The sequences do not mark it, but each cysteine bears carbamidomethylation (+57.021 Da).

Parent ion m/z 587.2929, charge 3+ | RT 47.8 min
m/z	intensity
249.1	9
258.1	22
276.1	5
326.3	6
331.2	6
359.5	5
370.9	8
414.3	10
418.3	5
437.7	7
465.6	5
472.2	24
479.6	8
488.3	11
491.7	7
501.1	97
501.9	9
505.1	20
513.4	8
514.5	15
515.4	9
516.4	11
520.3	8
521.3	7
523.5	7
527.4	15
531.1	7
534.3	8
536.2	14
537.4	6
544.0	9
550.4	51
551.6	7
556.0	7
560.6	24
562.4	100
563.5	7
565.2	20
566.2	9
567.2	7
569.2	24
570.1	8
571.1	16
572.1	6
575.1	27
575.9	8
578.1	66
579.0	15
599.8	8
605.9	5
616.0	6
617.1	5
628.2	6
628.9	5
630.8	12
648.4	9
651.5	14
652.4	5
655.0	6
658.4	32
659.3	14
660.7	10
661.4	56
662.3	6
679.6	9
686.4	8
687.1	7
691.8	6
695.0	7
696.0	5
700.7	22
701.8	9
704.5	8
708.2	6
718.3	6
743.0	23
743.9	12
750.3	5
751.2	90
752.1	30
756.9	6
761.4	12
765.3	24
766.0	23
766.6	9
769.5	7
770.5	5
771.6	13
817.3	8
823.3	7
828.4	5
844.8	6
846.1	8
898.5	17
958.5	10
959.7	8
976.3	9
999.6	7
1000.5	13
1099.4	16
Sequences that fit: {"AWIEN[+0.9840]GITNVVGDNTR": 0.85, "AWIENGITN[+0.9840]VVGDNTR": 0.10}
Localization is not certain.
Calculated monoisotopic mass: 1758.8537 Da; Explained intensity: 30%; Order taken from the database: A1-W2, I3-E4, N5-T8, D13-N14, T15-R16
Ions assigned (first sequence):
- b2+, 258.1
- y2+, 276.1
- y8++, 437.7
- b9++, 501.1
- y4+, 505.1
- b10++, 550.4
- y5+, 562.4
- y5+ isotope, 563.5
- b11++, 599.8
- y12++, 630.8
- y6+, 661.4
- y6+ isotope, 662.3
- b14++ or y14-H2O++, 743.0
- b9+, 1000.5
- b10+, 1099.4

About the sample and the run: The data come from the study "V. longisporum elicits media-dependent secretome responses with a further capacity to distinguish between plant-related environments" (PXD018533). The sample was obtained from Verticillium longisporum. Sample conditions: strain: Vl43; material: culture supernatant (exoproteome); medium: simulated xylem medium; time: 4 days in test medium after 4 days pre-culture. Enzyme used for proteolysis: trypsin. These are CID spectra acquired on LTQ Orbitrap Velos. Expect fragment mass errors of up to 0.5 m/z.